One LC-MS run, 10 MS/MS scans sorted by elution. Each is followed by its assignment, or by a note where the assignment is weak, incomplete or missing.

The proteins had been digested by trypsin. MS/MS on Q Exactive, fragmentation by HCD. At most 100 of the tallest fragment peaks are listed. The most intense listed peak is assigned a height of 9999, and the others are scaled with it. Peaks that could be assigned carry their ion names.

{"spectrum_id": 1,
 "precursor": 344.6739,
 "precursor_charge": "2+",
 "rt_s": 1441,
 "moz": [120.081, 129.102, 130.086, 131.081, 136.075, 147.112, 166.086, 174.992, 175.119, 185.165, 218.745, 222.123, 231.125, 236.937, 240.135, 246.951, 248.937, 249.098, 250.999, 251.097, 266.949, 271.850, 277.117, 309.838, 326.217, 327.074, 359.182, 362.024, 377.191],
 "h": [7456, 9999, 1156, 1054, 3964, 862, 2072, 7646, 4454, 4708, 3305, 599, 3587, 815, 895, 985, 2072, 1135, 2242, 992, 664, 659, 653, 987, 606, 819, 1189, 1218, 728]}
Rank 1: no reliable match
Observed mass: 687.333 Da

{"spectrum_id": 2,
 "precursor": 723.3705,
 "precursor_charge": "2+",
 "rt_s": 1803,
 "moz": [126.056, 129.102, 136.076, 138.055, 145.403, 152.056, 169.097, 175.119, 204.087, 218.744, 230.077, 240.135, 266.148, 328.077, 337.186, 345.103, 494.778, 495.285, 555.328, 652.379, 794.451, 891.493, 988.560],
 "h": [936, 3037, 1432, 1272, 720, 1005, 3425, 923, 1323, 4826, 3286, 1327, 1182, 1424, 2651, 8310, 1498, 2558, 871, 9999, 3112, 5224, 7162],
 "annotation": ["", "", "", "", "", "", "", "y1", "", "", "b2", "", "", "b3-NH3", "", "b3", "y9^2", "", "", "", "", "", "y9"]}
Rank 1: DNDIAGSFLQPLR
Confidence: more likely than not
Observed mass: 1444.726 Da

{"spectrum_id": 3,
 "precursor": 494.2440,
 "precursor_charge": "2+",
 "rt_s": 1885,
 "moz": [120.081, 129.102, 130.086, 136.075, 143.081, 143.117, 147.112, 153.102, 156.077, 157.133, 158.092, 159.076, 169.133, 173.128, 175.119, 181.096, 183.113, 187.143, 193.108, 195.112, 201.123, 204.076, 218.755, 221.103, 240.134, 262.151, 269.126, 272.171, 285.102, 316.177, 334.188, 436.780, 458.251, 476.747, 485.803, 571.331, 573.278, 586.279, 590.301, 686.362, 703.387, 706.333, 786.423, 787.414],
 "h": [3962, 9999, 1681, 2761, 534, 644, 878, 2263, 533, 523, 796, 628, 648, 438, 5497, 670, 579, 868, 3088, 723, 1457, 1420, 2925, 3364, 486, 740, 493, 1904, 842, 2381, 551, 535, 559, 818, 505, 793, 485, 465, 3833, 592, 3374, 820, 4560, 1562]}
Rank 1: no confident match
Observed mass: 986.473 Da

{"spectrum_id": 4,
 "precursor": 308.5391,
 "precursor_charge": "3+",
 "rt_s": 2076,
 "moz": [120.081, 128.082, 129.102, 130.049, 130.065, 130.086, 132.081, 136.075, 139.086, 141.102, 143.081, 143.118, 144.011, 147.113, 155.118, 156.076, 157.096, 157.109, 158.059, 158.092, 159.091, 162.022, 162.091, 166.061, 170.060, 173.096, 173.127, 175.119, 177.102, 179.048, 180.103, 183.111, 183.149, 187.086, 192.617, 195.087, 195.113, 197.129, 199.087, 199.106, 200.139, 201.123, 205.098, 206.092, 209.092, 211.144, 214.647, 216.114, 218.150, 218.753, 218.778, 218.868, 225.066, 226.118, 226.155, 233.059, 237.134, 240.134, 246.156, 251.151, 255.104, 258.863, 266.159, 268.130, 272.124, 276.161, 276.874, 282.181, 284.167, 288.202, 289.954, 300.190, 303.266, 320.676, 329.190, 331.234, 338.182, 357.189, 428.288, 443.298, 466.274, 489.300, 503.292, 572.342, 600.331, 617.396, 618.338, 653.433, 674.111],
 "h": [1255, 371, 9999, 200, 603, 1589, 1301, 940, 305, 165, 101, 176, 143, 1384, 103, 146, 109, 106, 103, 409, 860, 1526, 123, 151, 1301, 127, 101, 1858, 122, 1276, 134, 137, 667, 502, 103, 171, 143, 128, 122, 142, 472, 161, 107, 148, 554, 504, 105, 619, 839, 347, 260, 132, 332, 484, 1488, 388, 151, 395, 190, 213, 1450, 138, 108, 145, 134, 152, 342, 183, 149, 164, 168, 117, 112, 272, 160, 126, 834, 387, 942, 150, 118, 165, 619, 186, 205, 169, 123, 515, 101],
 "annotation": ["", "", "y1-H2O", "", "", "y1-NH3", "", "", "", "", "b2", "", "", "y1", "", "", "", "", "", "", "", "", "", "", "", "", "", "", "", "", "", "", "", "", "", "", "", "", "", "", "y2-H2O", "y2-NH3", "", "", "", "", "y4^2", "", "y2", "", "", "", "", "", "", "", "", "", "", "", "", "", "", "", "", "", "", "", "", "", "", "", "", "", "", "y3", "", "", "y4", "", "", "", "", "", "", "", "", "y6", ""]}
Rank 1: AAKPKPIAK
Confidence: highly likely
Mods: none
Formula: C43H78N12O10
Calculated mass: 922.5964 Da
Bond coverage: 6 of 8
Observed mass: 922.595 Da

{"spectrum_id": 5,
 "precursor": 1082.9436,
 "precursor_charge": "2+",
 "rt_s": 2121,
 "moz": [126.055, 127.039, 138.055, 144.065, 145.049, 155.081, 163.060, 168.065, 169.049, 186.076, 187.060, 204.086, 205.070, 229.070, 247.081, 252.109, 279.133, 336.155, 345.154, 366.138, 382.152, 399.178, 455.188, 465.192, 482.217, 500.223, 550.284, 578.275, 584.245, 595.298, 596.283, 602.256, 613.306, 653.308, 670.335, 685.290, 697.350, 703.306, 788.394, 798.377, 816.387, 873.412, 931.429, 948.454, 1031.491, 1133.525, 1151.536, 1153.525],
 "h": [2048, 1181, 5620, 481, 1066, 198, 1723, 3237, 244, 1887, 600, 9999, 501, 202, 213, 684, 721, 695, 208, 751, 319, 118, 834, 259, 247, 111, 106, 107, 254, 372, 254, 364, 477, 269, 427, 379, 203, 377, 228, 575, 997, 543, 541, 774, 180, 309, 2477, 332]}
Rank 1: no peptide assigned
Observed mass: 2163.873 Da

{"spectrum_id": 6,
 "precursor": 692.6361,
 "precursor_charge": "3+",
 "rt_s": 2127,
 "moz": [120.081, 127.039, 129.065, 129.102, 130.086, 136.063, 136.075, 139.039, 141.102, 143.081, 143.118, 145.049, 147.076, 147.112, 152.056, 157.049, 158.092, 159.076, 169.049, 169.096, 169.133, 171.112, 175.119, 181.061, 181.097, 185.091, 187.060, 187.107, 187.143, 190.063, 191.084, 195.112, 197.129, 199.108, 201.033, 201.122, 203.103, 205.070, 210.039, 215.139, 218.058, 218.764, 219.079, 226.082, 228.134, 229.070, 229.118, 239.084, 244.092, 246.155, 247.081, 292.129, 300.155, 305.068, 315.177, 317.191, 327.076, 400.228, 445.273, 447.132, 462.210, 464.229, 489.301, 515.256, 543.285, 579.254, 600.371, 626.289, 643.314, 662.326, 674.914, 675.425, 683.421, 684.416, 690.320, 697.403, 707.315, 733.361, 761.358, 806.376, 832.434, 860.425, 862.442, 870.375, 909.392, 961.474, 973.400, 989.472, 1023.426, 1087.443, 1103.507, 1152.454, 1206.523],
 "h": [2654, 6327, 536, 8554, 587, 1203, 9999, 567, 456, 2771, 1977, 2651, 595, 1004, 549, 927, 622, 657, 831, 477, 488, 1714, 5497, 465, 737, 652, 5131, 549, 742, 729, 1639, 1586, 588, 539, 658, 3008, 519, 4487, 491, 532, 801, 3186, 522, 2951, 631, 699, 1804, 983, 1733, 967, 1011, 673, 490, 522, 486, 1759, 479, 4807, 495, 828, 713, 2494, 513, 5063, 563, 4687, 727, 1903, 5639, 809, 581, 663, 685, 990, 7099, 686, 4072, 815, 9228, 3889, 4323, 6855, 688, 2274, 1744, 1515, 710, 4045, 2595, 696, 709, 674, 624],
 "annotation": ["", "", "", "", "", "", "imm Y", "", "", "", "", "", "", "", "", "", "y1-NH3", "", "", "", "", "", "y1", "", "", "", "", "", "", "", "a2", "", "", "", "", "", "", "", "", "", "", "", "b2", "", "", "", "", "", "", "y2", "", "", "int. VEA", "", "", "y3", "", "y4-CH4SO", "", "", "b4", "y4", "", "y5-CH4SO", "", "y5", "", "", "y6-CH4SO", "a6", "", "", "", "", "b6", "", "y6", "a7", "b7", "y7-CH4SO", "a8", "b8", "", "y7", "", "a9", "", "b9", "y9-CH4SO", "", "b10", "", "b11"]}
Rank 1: SMSRVEAVENCYQDM[+15.9949]AAR
Confidence: highly likely
Observed mass: 2074.886 Da

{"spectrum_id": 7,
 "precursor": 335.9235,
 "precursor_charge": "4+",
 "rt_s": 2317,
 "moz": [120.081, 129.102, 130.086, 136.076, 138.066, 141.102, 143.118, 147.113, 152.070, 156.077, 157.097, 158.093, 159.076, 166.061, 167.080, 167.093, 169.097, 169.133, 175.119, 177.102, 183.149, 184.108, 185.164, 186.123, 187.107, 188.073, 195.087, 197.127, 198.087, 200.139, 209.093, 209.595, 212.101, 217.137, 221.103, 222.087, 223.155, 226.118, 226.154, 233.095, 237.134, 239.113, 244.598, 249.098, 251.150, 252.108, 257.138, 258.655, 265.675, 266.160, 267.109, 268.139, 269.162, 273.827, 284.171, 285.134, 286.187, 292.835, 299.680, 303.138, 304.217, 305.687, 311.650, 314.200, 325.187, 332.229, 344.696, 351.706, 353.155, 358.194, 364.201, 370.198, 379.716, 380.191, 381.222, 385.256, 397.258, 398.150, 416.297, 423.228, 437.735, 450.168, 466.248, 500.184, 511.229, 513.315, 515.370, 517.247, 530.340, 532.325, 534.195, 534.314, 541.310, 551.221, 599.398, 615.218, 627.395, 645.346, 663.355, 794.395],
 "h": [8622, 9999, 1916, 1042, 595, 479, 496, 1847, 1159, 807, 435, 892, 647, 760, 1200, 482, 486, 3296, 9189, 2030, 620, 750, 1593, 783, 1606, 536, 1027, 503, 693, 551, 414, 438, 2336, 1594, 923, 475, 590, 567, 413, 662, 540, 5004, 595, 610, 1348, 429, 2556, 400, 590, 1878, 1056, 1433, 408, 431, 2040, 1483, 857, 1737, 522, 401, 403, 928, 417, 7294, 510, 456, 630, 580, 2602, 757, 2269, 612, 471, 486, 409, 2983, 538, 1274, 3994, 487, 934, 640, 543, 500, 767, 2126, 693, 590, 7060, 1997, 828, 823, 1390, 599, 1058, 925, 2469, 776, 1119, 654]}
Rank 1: no confident match
Observed mass: 1339.665 Da

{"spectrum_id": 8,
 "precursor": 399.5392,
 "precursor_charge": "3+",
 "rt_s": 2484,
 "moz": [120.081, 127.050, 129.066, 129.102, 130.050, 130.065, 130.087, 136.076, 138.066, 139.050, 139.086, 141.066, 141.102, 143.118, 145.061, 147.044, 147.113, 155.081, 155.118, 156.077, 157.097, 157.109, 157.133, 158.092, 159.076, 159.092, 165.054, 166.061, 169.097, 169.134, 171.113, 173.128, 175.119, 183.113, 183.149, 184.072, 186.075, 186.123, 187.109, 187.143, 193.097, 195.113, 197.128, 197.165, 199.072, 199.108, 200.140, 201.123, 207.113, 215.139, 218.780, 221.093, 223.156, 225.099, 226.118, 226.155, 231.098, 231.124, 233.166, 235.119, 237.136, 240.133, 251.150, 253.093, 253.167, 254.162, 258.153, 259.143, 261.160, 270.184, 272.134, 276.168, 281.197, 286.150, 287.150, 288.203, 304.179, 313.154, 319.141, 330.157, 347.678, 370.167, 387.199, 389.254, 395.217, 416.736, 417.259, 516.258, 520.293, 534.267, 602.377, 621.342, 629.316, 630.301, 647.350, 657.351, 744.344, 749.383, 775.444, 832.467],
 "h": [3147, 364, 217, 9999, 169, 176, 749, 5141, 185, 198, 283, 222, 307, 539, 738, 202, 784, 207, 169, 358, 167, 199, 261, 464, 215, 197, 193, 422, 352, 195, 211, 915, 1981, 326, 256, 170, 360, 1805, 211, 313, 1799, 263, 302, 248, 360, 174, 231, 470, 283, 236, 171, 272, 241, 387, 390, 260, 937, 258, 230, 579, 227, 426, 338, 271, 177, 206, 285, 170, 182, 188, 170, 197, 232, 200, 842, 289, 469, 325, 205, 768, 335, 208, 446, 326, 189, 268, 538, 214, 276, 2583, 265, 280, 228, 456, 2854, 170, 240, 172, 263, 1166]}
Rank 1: no confident match
Observed mass: 1195.596 Da

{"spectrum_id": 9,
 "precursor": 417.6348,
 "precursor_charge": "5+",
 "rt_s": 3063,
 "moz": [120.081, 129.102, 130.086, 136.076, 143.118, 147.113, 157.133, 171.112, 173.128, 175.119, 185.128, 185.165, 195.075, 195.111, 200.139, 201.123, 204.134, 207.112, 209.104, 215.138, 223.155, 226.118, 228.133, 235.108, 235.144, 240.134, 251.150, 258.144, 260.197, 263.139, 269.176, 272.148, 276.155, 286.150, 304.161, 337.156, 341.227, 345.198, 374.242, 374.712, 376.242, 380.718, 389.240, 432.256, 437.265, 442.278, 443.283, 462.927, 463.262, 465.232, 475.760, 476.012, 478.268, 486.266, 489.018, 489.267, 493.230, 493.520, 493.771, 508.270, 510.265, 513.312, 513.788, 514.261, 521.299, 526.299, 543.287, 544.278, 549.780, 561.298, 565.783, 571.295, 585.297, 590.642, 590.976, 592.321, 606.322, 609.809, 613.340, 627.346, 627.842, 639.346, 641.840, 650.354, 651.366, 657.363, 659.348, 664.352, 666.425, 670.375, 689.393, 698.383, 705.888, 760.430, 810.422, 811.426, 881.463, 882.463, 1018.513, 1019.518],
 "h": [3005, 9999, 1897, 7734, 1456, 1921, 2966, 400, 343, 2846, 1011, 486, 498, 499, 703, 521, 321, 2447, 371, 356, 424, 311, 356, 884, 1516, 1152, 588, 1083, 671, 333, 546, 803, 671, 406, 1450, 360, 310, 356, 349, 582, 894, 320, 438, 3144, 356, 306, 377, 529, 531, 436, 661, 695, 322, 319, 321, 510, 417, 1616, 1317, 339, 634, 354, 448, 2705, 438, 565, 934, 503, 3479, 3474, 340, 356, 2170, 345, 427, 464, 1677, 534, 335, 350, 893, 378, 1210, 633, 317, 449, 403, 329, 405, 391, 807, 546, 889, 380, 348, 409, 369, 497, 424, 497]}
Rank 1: none found
Observed mass: 2083.138 Da

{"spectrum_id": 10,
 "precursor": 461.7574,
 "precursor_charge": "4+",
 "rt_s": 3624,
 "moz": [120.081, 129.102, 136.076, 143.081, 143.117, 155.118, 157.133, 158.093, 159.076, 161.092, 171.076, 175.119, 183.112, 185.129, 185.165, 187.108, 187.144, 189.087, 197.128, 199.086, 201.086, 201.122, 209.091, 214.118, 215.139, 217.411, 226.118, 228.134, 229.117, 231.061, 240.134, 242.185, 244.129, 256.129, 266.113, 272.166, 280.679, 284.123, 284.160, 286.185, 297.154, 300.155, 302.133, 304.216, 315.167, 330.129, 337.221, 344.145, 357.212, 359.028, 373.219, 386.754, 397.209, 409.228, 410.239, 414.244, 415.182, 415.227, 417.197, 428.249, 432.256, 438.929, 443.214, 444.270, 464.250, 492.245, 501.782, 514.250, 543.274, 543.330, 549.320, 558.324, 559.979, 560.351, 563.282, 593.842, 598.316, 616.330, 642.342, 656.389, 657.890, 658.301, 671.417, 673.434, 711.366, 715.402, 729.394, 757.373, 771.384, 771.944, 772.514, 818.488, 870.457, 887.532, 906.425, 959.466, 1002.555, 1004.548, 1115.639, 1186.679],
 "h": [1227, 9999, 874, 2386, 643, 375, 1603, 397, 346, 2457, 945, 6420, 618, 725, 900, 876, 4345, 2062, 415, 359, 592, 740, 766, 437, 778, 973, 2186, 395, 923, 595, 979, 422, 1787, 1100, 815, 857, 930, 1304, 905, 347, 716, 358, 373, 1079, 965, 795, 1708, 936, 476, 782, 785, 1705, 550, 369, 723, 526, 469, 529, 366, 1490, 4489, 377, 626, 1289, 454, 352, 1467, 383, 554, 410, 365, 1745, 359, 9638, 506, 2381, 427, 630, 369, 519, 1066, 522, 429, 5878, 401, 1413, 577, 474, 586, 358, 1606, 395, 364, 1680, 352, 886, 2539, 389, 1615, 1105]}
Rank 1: not identified
Observed mass: 1843.000 Da